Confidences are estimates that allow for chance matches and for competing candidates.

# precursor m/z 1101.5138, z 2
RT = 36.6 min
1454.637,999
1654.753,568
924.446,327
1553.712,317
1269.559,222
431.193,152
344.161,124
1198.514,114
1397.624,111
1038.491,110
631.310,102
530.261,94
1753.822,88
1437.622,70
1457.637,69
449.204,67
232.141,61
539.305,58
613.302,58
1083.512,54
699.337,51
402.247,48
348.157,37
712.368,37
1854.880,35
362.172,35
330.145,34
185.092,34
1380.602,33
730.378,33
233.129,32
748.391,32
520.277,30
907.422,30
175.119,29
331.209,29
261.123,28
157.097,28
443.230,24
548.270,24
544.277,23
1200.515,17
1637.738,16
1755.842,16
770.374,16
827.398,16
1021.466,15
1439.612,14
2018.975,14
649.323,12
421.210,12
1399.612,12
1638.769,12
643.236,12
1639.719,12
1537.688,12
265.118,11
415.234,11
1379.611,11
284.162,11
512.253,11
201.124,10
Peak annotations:
m/z 157.097: a(2)+
m/z 175.119: y(1)+
m/z 185.092: b(2)+
m/z 201.124: internal-TV
m/z 232.141: y(2)+
m/z 233.129: internal-PY-CO
m/z 261.123: internal-PY
m/z 265.118: internal-YT
m/z 330.145: b(3)-H2O+
m/z 331.209: y(3)+
m/z 344.161: internal-PYT-H2O
m/z 348.157: b(3)+
m/z 362.172: internal-PYT
m/z 402.247: y(4)+
m/z 421.210: a(4)+
m/z 431.193: b(4)-H2O+
m/z 449.204: b(4)+
m/z 520.277: a(5)+
m/z 530.261: b(5)-H2O+
m/z 539.305: y(5)+
m/z 548.270: b(5)+
m/z 631.310: b(6)-H2O+
m/z 649.323: b(6)+
m/z 699.337: y(6)+
m/z 730.378: b(7)-H2O+
m/z 748.391: b(7)+
m/z 770.374: y(7)+
m/z 827.398: y(8)+
m/z 907.422: y(9)-NH3+
m/z 924.446: y(9)+
m/z 1021.466: y(10)-NH3+
m/z 1038.491: y(10)+
m/z 1198.514: y(11)+
m/z 1269.559: y(12)+
m/z 1380.602: y(13)-NH3+
m/z 1397.624: y(13)+
m/z 1437.622: y(14)-NH3+
m/z 1454.637: y(14)+
m/z 1553.712: y(15)+
m/z 1637.738: y(16)-NH3+
m/z 1654.753: y(16)+
m/z 1753.822: y(17)+
m/z 1854.880: y(18)+
Sequence: SPYTVTVGQAC[+57.0215]NPGAC[+57.0215]HAVGR - high
Formula: C91H144N30O30S2 | Calculated monoisotopic mass: 2201.0106 Da | Mass error: +1.1 ppm | Explained intensity: 91% | Bond coverage: 19 of 20 | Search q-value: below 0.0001 | Residues whose order the peaks leave open: S1-P2

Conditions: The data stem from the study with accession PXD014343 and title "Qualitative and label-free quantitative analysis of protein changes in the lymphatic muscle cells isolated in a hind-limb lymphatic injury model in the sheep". Sample species: Ovis aries. Primary lymphatic muscle cells (passages 5-7) lysed in 8 M urea/2% SDS/ammonium bicarbonate, sonicated, reduced, alkylated, trypsin digested; label-free LC-MS/MS on Q Exactive Plus (spectral counting and MS1 area). Sample details: material: primary lymphatic muscle cells (cultured); medium: DMEM high glucose with 10% fetal bovine serum; pooling: cells pooled from three sheep by leg of origin. Digestion of the proteins employed trypsin.